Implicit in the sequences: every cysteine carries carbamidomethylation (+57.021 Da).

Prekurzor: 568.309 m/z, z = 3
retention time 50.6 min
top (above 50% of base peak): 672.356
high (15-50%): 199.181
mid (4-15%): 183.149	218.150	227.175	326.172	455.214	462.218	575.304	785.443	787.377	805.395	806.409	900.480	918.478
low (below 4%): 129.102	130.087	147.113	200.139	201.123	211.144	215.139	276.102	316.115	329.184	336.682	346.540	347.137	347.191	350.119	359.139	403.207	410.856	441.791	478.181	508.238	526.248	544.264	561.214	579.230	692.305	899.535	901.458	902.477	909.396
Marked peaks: y6 672.356; a2 199.181; b2 227.175; b7-18 787.377; b8 918.478; int PIDE 455.214; b7 805.395; y7 785.443; y4 462.218; y2 218.150; int PID 326.172; int IP-28 183.149; y5 575.304; y6(2+) 336.682; b8-17 901.458; y3 347.191; y1 147.113; y1-18 129.102; int PIDEA 526.248; int AM(+15.99)Q 347.137; int IP 211.144; int DEA 316.115; y3-18 329.184; int MAM(+15.99)Q 478.181; y2-17 201.123; int MAM(+15.99) 350.119; int M(+15.99)Q 276.102; int TL 215.139; y2-18 200.139; y1-17 130.087
Candidates, best first:
#1 LIMAM(+15.99)QTLIPIDEAK (confidence 0.65)
#2 LIM(+15.99)AMQTLIPIDEAK (confidence 0.30)
The site of the modification is ambiguous.
Source protein: Importin-4 (IPO4, Q8TEX9); Protein's organism: Homo sapiens

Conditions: Sampled organism(s): Homo sapiens. Proteins were digested with trypsin. Ions fragmented via HCD.